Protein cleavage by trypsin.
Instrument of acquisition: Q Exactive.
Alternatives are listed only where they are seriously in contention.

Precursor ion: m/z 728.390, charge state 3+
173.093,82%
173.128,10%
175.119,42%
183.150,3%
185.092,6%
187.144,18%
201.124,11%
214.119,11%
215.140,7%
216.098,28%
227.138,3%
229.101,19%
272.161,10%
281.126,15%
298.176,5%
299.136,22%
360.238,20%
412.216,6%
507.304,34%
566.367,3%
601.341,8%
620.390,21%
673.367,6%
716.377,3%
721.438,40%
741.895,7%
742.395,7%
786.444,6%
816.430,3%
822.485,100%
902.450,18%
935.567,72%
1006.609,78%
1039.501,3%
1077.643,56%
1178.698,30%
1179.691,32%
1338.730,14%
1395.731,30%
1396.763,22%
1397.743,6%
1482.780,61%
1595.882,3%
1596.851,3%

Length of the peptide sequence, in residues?
Residue count: 21.

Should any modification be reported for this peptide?
Yes. Modification(s): carbamidomethylation on C10.

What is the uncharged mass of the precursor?
Result 2182.148 Da; calc: (m/z − 1.00728) × 3.

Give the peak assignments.
175.12 -> y1, 360.24 -> y3, 507.30 -> y4, 620.39 -> y5, 721.44 -> y6, 822.49 -> y7, 935.57 -> y8, 1006.61 -> y9, 1077.64 -> y10, 1178.70 -> y11, 1338.73 -> y12, 1395.73 -> y13, 1482.78 -> y14, 741.90 -> y14++, 1595.88 -> y15, 173.09 -> b2, 272.16 -> b3, 173.13 -> int LS-CO, 187.14 -> int TL-CO, 201.12 -> int LS, 214.12 -> int VN, 215.14 -> int TL, 216.10 -> int NT, 742.40 -> y14++ M+1

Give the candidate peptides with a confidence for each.
TAVNTTLSGC[+57.0215]TAALTTLFGKR
Probability correct: 99%
Other contenders: none in contention
Likely co-fragmented peptide: IPSAVGYQPTLASDLGALQER (3+), giving 298.18 -> b3, 673.37 -> y6, 786.44 -> y7, 816.43 -> b8